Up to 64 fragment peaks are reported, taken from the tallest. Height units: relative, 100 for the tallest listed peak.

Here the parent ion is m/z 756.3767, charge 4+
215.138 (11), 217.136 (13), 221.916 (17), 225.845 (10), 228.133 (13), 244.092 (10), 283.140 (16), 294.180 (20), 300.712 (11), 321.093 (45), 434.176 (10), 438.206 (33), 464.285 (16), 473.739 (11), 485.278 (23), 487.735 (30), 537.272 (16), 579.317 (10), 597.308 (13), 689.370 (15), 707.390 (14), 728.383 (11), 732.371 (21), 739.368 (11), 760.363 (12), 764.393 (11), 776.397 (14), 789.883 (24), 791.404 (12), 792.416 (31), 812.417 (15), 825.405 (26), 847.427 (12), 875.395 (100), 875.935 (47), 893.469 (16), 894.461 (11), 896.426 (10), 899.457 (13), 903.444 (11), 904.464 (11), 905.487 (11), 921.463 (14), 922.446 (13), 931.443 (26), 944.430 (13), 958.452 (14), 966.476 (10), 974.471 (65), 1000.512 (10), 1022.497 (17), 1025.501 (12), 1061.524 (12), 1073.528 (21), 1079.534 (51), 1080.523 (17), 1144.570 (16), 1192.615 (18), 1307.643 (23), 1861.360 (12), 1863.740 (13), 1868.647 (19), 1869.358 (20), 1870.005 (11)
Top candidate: NRAPTGYDVVAQTADGVDADLWKDGLFK, firm, 99%
Modifications: none | Chemical formula: C134H204N36O44 | Calculated mass: 3021.4832 Da | Mass error: -1.8 ppm | Share of listed intensity explained: 46% | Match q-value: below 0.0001 | Protein: Multivesicular body subunit 12B (MVB12B, Q9H7P6) | Organism: Homo sapiens
Peak labels:
215.138 11 unknown
217.136 13 unknown
221.916 17 unknown
225.845 10 unknown
228.133 13 unknown
244.092 10 internal-ADG
283.140 16 unknown
294.180 20 y2
300.712 11 unknown
321.093 45 unknown
434.176 10 unknown
438.206 33 b8++
464.285 16 y4
473.739 11 unknown
485.278 23 unknown
487.735 30 b9++
537.272 16 b10++
579.317 10 y5
597.308 13 b6
689.370 15 unknown
707.390 14 unknown
728.383 11 unknown
732.371 21 y13++
739.368 11 unknown
760.363 12 b7
764.393 11 unknown
776.397 14 unknown
789.883 24 y14++
791.404 12 unknown
792.416 31 unknown
812.417 15 unknown
825.405 26 y15++
847.427 12 unknown
875.395 100 b8
875.935 47 y16++
893.469 16 unknown
894.461 11 unknown
896.426 10 unknown
899.457 13 unknown
903.444 11 unknown
904.464 11 unknown
905.487 11 unknown
921.463 14 unknown
922.446 13 unknown
931.443 26 y17-NH3++
944.430 13 unknown
958.452 14 unknown
966.476 10 y18-H2O++
974.471 65 b9
1000.512 10 unknown
1022.497 17 unknown
1025.501 12 unknown
1061.524 12 unknown
1073.528 21 b10
1079.534 51 unknown
1080.523 17 unknown
1144.570 16 b11
1192.615 18 y10
1307.643 23 y11
1861.360 12 unknown
1863.740 13 unknown
1868.647 19 unknown
1869.358 20 unknown
1870.005 11 unknown

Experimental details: The material is from Homo sapiens. Enzyme used for proteolysis: trypsin. Tandem mass spectra were obtained on Q Exactive HF-X by means of HCD fragmentation.